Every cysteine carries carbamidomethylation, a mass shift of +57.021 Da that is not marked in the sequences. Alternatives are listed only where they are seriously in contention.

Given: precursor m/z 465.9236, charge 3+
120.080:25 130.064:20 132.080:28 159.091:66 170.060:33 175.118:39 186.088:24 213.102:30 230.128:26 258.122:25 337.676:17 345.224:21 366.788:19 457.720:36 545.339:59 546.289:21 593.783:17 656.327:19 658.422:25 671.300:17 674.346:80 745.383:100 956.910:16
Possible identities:
- NAFYEILSILGR: 90%
Modified residues: none
Molecular formula: C65H102N16O18
Calculated monoisotopic mass: 1394.7558 Da
Intensity explained: 25%
Bonds covered: 5 of 11
From protein: DNA polymerase (dpo, A0A060HR17)
Species: Nitrososphaera viennensis
Residues whose order the peaks leave open: N1-A2, F3-I6, S8-I9, L10-G11
Peak labels: 120.080 imm F, 175.118 y1, 186.088 b2, 345.224 y3, 545.339 y5, 658.422 y6

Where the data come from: In terms of species, the sample is from Nitrososphaera viennensis EN76. Sample details: strain: EN76; material: membrane protein complex (ammonia monooxygenase band); treatment: DSSO cross-linking; medium: freshwater medium with ammonium chloride and pyruvate, continuous culture; extract: DDM membrane extract, BN-PAGE band 7. Digest: trypsin. Spectra from Q Exactive HF, fragmentation method HCD.